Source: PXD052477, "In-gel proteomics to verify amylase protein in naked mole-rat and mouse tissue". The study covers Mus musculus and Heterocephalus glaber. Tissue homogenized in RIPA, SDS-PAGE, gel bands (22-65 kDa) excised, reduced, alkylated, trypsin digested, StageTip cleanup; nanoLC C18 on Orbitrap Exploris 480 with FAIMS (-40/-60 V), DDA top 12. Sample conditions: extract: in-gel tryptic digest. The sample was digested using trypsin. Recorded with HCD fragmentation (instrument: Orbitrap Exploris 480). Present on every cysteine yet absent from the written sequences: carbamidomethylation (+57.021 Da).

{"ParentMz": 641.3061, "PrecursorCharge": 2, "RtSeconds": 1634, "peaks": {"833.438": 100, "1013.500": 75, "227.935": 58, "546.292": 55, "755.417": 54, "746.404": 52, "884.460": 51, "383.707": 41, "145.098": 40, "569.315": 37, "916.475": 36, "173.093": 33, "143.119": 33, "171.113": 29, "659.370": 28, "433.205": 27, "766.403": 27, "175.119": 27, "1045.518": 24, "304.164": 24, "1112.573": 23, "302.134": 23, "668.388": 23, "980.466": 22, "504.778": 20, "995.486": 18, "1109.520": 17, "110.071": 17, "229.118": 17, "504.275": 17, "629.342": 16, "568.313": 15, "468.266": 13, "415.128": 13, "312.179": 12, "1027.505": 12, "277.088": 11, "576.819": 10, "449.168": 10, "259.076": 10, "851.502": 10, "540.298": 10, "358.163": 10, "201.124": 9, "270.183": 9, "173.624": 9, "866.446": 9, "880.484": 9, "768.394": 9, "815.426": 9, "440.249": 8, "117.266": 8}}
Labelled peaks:
175.12 → y1 +R
304.16 → y2 +E
433.21 → y3 +E
546.29 → y4 +L
659.37 → y5 +I
746.40 → y6 +S
833.44 → y7 +S
980.47 → y8 +M[Oxidation]
1109.52 → y9 +E
173.09 → b2 +TA
302.13 → b3 +E
449.17 → b4 +M[Oxidation]
815.43 → y7-H2O
916.48 → y8-CH4SO
1045.52 → y9-CH4SO
145.10 → a2
Sequence: TAEM[Oxidation]SSILEER
Reliability: 99%
Monoisotopic mass: 1280.5918 Da | Explained intensity: 41% | Cleavages seen: 9 of 10 | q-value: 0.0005 | Measured neutral mass: 1280.598 Da | Termini: one end was not made by the enzyme